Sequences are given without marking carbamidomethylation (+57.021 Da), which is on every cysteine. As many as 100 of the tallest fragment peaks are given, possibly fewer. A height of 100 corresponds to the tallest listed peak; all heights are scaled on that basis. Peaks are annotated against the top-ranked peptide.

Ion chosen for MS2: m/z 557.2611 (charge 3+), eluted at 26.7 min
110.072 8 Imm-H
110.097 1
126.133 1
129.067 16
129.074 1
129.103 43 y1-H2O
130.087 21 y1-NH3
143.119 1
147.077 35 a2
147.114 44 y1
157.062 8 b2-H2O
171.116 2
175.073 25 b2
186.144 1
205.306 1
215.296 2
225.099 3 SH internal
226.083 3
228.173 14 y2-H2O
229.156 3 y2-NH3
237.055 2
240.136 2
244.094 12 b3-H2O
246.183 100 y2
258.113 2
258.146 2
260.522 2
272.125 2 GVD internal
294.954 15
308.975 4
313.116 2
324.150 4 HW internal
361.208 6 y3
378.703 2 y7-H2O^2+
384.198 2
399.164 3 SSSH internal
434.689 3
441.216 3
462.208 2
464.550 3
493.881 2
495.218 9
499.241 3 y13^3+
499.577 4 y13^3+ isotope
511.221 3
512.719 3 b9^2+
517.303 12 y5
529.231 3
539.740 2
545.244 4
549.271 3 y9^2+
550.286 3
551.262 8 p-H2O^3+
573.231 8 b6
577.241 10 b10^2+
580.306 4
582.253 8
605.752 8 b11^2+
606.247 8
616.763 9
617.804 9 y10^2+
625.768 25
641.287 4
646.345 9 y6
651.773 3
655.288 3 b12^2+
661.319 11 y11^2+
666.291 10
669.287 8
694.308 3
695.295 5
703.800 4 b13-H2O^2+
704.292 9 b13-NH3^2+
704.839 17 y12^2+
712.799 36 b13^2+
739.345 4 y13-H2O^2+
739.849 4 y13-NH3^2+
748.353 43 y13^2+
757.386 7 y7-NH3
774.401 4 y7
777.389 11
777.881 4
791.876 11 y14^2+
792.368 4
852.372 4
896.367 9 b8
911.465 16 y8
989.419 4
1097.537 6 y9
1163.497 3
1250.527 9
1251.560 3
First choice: SSSSSHWHQEGVDVK
How sure: confident
Other candidates: none
Modified residues: none | Elemental formula: C70H104N22O26 | Precursor mass error: +7.3 ppm | Share of listed intensity explained: 72% | Source protein: Endoplasmic reticulum aminopeptidase 1 (ERAP1, Q9NZ08) | Taxon: Homo sapiens | Neutral mass: 1668.761 Da | Order not shown by the fragments: none

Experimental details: Taxonomy: Homo sapiens. Frag. method: HCD.